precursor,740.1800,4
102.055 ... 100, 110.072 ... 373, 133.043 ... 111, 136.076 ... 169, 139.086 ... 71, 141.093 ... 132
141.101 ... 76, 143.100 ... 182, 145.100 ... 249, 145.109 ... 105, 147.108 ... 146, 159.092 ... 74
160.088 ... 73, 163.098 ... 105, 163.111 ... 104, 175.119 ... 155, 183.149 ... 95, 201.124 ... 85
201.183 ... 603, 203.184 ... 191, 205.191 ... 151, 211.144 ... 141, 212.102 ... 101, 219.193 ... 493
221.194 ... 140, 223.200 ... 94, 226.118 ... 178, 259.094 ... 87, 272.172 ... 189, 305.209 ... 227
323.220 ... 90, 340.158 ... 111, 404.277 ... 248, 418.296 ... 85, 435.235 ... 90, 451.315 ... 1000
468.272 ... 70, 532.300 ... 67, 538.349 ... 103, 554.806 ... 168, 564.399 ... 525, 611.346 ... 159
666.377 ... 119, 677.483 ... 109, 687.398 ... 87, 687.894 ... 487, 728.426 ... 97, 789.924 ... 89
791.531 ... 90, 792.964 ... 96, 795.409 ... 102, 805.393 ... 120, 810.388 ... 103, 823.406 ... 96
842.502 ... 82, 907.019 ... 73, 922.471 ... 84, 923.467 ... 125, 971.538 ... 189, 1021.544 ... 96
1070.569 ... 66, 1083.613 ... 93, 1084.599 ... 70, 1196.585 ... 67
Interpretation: (+304.21)-VFDEFK(+304.21)PLVEEPQNLIK(+304.21) - 99%
Modified residues: an iTRAQ 8-plex tag on the N-terminus, an iTRAQ 8-plex tag on K6 and an iTRAQ 8-plex tag on K17 | Monoisotopic mass: 2956.7042 Da | Precursor mass error: -4.5 ppm | Share of listed intensity explained: 36% | Backbone bonds with an ion: 12 of 16 | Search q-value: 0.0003 | Source protein: Albumin (ALB, P02768) | Protein positions: 397-413 | Species: Homo sapiens | Precursor neutral mass: 2956.691 Da | Order taken from the database: F2-D3, F5-K6, P7-L8, P12-Q13
Annotated peaks: 102.055 = imm. E | 305.209 = intact tag | 340.158 = internal PQN | 404.277 = b1 | 451.315 = y1 | 564.399 = y2 | 666.377 = b3 | 677.483 = y3 | 687.398 = y9^2 | 687.894 = b6^2 | 791.531 = y4 | 792.964 = b8^2 | 795.409 = b4 | 842.502 = b9^2 | 907.019 = b10^2 | 971.538 = b11^2

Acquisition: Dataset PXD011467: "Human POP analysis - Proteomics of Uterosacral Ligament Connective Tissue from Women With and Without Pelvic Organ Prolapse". Sample from Homo sapiens. Recorded for this sample: material: uterosacral ligament connective tissue. Proteolysis: trypsin. For these measurements the instrument was Q Exactive.